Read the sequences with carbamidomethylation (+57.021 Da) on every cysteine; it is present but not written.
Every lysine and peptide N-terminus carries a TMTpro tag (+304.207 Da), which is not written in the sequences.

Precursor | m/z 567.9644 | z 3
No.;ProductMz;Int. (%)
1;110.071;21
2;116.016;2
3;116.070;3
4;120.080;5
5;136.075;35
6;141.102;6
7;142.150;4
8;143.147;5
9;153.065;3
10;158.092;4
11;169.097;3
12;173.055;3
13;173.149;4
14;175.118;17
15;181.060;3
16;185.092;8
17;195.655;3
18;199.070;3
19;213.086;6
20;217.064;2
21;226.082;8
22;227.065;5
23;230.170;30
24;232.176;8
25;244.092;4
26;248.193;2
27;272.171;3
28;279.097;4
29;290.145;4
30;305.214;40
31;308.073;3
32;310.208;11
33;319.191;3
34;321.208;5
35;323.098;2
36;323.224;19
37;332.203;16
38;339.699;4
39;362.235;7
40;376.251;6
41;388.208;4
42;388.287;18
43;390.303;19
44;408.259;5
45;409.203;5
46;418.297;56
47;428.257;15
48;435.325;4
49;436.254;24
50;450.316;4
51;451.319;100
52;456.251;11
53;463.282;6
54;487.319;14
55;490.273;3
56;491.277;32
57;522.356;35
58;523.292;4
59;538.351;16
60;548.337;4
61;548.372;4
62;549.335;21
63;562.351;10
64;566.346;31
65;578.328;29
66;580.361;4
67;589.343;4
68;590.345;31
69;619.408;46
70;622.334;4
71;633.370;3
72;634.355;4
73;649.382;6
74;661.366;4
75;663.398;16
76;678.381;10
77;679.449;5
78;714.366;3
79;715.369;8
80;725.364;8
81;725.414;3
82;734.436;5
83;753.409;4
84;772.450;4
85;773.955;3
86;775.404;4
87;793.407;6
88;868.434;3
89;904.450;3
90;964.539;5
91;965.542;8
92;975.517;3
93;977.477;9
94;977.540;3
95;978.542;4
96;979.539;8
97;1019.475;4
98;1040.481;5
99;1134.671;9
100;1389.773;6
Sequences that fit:
#1 ICM[Oxidation]NEDPAK (confidence 0.99)
PTMs: oxidation on M3 | Elemental formula: C59[13C]14H122N14[15N]4O23S2 | Precursor error: -0.5 ppm | Measured neutral mass: 1700.871 Da
Matched peaks:
intact tag: 305.214
y3++: 310.208
a1: 390.303
b1: 418.297
y1: 451.319
y2: 522.356
b2: 578.328
y3: 619.408
b3-CH4SO: 661.366
b3: 725.364
y4: 734.436
b4-CH4SO: 775.404
b5-CH4SO: 904.450
b6-CH4SO: 1019.475
Probable second peptide in the scan: GEVYDGDPDK (3+, m/z 568.30): b2 491.277, y2 566.346, b3 590.345, y3 663.398, b4 753.409, b5 868.434, b7 1040.481

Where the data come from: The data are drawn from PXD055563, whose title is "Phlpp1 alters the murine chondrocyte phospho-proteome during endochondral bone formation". Species sampled: Mus musculus. Sample conditions: material: chondrocytes; extract: total protein (unenriched); fraction: 12. The proteins were cleaved with trypsin. MS instrument: Orbitrap Fusion Lumos.